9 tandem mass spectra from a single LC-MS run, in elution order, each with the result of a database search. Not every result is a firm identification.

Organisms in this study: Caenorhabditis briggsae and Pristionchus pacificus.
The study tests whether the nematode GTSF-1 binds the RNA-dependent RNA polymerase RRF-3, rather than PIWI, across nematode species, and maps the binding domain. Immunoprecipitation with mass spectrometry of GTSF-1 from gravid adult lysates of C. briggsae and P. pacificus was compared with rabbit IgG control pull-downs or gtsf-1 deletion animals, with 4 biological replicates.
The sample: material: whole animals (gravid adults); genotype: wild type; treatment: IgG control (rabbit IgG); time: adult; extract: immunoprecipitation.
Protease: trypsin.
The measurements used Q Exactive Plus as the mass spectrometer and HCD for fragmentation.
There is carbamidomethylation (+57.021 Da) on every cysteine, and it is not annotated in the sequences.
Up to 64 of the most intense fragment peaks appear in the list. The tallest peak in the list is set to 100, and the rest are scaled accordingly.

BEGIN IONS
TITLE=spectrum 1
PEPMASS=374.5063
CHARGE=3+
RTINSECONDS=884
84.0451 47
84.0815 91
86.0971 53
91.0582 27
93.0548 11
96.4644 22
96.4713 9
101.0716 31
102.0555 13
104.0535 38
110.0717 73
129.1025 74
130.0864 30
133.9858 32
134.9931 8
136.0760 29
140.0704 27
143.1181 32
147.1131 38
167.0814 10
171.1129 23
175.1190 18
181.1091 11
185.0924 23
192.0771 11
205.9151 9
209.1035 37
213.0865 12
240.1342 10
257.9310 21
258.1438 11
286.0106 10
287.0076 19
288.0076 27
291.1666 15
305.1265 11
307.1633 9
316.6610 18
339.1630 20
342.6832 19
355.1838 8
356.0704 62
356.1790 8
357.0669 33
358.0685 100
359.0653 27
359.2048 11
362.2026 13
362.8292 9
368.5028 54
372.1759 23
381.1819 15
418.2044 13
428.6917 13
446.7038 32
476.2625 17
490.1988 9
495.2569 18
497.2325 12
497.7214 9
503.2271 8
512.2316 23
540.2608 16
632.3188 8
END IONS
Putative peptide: QTMEHGYQK (95%)
What each peak is: imm E-H2O at 84.0451, imm K-NH3 at 84.0815, a1+ at 101.0716, imm E at 102.0555, imm M at 104.0535, imm H at 110.0717, y1-H2O+ at 129.1025, y1-NH3+ at 130.0864, imm Y at 136.0760, y1+ at 147.1131, b2-NH3+ at 213.0865, y2-NH3+ at 258.1438, b5-H2O++ at 305.1265, y5++ at 316.6610, precursor-H2O+++ at 368.5028, y6-H2O++ at 372.1759, y6++ at 381.1819, y7++ at 446.7038, b4+ at 490.1988, y4+ at 495.2569, y8++ at 497.2325, y5+ at 632.3188

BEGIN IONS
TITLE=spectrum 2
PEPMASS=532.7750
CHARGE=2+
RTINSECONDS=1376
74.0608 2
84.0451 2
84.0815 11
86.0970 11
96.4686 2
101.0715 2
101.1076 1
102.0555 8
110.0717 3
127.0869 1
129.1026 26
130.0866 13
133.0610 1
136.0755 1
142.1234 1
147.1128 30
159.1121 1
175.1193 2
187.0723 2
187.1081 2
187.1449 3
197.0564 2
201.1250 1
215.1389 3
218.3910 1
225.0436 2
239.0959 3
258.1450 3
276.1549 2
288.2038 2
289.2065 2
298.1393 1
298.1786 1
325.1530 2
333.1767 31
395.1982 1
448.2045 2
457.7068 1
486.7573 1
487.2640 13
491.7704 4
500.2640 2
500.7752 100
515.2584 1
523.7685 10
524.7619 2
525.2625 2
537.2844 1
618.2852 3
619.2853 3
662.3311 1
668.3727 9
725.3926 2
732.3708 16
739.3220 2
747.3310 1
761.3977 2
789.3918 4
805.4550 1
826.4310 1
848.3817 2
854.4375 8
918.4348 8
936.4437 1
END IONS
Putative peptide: M(ox)RVTIDGEK (90%)
What each peak is: imm T at 74.0608, imm E-H2O at 84.0451, imm K-NH3 at 84.0815, imm L/I at 86.0970, imm K at 101.1076, imm E at 102.0555, y1-H2O+ at 129.1026, y1-NH3+ at 130.0866, y1+ at 147.1128, y2-H2O+ at 258.1450, y2+ at 276.1549, y3+ at 333.1767, b7++ at 395.1982, y4+ at 448.2045, precursor-CH4SO++ at 500.7752, precursor-H2O++ at 523.7685, y6+ at 662.3311, b6-CH4SO+ at 668.3727, b7-CH4SO+ at 725.3926, b6+ at 732.3708, y7+ at 761.3977, b7+ at 789.3918, b8-CH4SO+ at 854.4375, b8+ at 918.4348

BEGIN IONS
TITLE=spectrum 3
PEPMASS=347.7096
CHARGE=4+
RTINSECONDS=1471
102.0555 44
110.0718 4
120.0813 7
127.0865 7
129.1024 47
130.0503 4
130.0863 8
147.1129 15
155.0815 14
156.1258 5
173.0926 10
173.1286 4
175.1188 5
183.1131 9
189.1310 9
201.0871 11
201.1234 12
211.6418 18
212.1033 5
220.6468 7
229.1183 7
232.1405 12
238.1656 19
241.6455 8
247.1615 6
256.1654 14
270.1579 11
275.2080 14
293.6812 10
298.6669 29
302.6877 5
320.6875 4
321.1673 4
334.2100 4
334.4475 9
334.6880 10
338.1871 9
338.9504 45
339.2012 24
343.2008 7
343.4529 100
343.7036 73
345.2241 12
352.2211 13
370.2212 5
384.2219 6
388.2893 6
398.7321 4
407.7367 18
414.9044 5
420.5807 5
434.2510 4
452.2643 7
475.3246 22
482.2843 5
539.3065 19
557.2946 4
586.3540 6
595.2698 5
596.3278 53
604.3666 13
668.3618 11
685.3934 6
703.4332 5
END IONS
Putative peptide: ENVTIKIDSKIK (50%)
What each peak is: a1+ at 102.0555, y1-H2O+ at 129.1024, y1-NH3+ at 130.0863, y1+ at 147.1129, y4++ at 238.1656, b6-NH3++ at 334.6880, b6++ at 343.2008, precursor-NH3++++ at 343.4529, y6-NH3++ at 343.7036, y6++ at 352.2211, y3+ at 388.2893, y4+ at 475.3246, b5+ at 557.2946, b6-NH3+ at 668.3618, b6+ at 685.3934, y6+ at 703.4332

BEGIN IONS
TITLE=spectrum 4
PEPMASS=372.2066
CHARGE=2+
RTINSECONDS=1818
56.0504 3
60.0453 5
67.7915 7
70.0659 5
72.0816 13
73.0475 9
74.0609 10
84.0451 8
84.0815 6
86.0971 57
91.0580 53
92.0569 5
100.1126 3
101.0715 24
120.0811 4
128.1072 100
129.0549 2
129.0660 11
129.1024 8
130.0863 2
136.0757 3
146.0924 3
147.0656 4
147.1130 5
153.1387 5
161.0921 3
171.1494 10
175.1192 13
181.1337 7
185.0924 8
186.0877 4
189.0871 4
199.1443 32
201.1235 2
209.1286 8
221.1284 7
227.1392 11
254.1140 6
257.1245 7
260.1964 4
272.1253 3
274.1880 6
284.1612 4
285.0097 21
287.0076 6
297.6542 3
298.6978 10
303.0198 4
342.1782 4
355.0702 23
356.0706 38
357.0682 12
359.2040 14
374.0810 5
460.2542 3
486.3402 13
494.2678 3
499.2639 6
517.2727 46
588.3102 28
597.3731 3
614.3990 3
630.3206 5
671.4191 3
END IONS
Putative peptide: (ac)-IASAPSR (35%)
What each peak is: imm S at 60.0453, imm P at 70.0659, imm L/I at 86.0971, a1+ at 128.1072, y1+ at 175.1192, internal PS at 185.0924, a2+ at 199.1443, b2-H2O+ at 209.1286, b2+ at 227.1392, y3-NH3+ at 342.1782, y3+ at 359.2040, y5-H2O+ at 499.2639, y5+ at 517.2727, y6+ at 588.3102

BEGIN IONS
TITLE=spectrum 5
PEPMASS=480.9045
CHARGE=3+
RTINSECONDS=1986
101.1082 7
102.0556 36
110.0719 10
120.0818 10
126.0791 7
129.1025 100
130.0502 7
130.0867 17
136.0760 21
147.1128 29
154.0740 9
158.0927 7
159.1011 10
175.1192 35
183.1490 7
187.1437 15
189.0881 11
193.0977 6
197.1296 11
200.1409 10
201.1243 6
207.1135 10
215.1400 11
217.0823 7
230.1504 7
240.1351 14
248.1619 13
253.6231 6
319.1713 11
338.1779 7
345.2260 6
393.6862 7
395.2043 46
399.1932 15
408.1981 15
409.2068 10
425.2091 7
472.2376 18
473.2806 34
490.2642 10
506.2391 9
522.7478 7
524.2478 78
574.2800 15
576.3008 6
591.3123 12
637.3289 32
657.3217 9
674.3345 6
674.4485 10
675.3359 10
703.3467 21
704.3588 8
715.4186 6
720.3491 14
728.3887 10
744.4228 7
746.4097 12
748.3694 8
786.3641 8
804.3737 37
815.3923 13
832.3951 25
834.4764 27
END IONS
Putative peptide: KTTQDTEIEGYR (99%)
What each peak is: a1+ at 101.1082, imm E at 102.0556, imm Y at 136.0760, y1-NH3+ at 158.0927, y1+ at 175.1192, b2+ at 230.1504, y4-H2O++ at 253.6231, y5++ at 319.1713, y2+ at 338.1779, b7-H2O++ at 393.6862, y3+ at 395.2043, y7-H2O++ at 425.2091, y4-H2O+ at 506.2391, y4+ at 524.2478, b5+ at 574.2800, y5+ at 637.3289, b6-H2O+ at 657.3217, b6+ at 675.3359, y6-H2O+ at 748.3694, b7-H2O+ at 786.3641, b7+ at 804.3737

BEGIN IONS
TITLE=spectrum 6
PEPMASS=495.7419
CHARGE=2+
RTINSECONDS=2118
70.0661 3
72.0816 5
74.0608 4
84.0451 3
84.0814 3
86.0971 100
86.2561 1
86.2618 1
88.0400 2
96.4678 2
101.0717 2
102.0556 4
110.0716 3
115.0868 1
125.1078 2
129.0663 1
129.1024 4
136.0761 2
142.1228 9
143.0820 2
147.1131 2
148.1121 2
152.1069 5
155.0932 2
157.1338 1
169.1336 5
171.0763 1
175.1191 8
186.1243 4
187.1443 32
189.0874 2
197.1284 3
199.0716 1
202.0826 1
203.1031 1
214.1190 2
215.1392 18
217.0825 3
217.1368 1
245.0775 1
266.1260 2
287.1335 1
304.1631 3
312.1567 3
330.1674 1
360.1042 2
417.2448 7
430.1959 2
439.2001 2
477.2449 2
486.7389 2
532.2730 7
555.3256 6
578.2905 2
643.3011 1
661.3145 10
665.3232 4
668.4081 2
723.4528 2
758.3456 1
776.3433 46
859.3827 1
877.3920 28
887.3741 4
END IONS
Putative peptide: LTDEDIER (99%)
What each peak is: imm T at 74.0608, imm E-H2O at 84.0451, imm L/I at 86.0971, imm D at 88.0400, imm E at 102.0556, y1+ at 175.1191, a2+ at 187.1443, internal TD-CO at 189.0874, b2-H2O+ at 197.1284, internal TD-H2O at 199.0716, b2+ at 215.1392, internal TD at 217.0825, internal DE at 245.0775, y2-NH3+ at 287.1335, y2+ at 304.1631, b3-H2O+ at 312.1567, b3+ at 330.1674, internal DED at 360.1042, y3+ at 417.2448, y7-H2O++ at 430.1959, y7++ at 439.2001, precursor-H2O++ at 486.7389, y4+ at 532.2730, y5-H2O+ at 643.3011, y5+ at 661.3145, y6+ at 776.3433, y7-H2O+ at 859.3827, y7+ at 877.3920

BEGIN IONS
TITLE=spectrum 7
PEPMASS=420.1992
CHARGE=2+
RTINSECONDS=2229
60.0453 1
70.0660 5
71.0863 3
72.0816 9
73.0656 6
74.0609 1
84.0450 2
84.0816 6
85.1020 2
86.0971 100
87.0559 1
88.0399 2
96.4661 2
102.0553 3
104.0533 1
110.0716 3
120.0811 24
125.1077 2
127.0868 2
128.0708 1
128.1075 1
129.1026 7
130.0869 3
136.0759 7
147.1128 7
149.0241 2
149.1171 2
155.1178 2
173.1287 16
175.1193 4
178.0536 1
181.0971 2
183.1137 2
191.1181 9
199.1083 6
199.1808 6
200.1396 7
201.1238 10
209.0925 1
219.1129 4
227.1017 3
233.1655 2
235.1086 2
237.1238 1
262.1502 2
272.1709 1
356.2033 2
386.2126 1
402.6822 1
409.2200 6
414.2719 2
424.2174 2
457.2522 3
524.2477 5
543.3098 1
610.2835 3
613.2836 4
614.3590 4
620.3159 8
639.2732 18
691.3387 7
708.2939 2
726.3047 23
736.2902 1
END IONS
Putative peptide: LSDDFSR (95%)
What each peak is: imm S at 60.0453, imm L/I at 86.0971, imm D at 88.0399, imm F at 120.0811, a2+ at 173.1287, y1+ at 175.1193, b2-H2O+ at 183.1137, b2+ at 201.1238, internal FS at 235.1086, y2+ at 262.1502, y3+ at 409.2200, y4+ at 524.2477, y5+ at 639.2732, y6-H2O+ at 708.2939, y6+ at 726.3047

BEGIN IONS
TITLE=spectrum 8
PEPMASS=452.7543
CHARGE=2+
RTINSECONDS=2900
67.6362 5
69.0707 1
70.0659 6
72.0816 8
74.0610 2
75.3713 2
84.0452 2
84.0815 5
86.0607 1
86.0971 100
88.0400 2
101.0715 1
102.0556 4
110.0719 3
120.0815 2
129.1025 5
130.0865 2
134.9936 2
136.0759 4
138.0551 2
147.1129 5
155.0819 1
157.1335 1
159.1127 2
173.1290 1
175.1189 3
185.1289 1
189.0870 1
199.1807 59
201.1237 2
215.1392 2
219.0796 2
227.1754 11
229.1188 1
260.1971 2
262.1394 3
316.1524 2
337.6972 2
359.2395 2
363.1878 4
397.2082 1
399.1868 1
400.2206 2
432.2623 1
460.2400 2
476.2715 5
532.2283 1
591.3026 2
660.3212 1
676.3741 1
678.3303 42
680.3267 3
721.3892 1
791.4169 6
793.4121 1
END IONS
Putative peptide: LISDLTDK (99%)
What each peak is: imm T at 74.0610, imm K-NH3 at 84.0815, imm L/I at 86.0971, imm D at 88.0400, y1-H2O+ at 129.1025, y1-NH3+ at 130.0865, y1+ at 147.1129, internal IS-CO at 173.1290, a2+ at 199.1807, internal IS at 201.1237, internal LT at 215.1392, b2+ at 227.1754, internal DL at 229.1188, y2+ at 262.1394, internal ISD at 316.1524, y3+ at 363.1878, y4+ at 476.2715, y5+ at 591.3026, y6-H2O+ at 660.3212, y6+ at 678.3303, y7+ at 791.4169

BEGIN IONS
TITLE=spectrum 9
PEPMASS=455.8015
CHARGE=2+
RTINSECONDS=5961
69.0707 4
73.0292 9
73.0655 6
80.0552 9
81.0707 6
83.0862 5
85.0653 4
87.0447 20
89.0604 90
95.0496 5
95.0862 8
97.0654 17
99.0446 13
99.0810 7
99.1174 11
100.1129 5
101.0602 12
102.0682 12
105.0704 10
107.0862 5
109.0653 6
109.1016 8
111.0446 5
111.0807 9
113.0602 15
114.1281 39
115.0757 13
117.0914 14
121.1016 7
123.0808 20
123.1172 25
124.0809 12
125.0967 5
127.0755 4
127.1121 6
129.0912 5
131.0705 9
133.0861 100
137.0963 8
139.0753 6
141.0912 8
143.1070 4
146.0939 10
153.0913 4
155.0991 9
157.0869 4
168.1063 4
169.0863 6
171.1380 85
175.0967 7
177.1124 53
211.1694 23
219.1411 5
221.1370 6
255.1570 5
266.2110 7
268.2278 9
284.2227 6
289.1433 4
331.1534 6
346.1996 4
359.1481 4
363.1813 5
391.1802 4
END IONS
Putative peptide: no reliable match